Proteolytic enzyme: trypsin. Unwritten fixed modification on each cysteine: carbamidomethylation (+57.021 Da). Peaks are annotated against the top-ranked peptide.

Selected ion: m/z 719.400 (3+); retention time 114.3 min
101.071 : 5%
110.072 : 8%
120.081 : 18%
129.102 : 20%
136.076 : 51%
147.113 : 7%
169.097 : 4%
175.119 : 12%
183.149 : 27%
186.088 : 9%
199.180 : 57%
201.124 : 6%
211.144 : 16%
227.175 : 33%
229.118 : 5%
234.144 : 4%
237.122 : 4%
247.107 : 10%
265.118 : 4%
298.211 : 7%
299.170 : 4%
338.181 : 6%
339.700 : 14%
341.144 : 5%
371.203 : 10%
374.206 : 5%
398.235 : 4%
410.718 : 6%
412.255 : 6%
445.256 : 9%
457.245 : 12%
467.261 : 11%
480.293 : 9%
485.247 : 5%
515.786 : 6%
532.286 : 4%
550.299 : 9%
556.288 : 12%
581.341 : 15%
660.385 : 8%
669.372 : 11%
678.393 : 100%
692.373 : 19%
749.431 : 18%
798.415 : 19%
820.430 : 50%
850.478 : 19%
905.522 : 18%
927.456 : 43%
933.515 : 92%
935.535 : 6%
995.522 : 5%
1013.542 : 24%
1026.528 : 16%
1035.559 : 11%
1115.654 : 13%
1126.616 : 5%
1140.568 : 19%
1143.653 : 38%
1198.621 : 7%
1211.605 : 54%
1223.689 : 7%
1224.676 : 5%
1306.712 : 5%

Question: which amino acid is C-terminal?
The residue is lysine (K).

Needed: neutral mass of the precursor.
The calculation (m/z − 1.00728) × 3 returns 2155.178 Da.

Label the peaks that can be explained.
y1 +K 147.113
y2 +S 234.144
y3 +H 371.203
y5 +PL 581.341
y6 +P 678.393
y6++ 339.700
y7 +A 749.431
y8 +T 850.478
y9 +Y 1013.542
y10 +I 1126.616
y11 +P 1223.689
b4 480.293
b6 +PD 692.373
b7 +Q 820.430
b7++ 410.718
b8 +L 933.515
b8++ 467.261
b9++ +P 515.786
b10 +I 1143.653
b11 +Y 1306.712
y1-H2O 129.102
y6-H2O 660.385
y9-H2O 995.522
a8 905.522
a10 1115.654
int. AP 169.097
int. LP-CO 183.149
int. LP 211.144
int. YT-CO 237.122
int. YT-H2O 247.107
int. YT 265.118
int. PDQ 341.144
int. PIY 374.206
int. PPLH 445.256
int. PPLHS 532.286
immonium Q 101.071
immonium H 110.072
immonium Y 136.076

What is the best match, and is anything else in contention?
[Gln->pyro-Glu]-QLVRPDQLPIYTAPPLHSK [0.99]
Another precursor seems to contribute: IIANVEEIAFYR [z=2] - y1 175.119, b2 227.175, b3 298.211, y2 338.181, b4 412.255, y3 485.247, y4 556.288, y5 669.372, y6 798.415, y7 927.456, y8 1026.528, y9 1140.568, y10 1211.605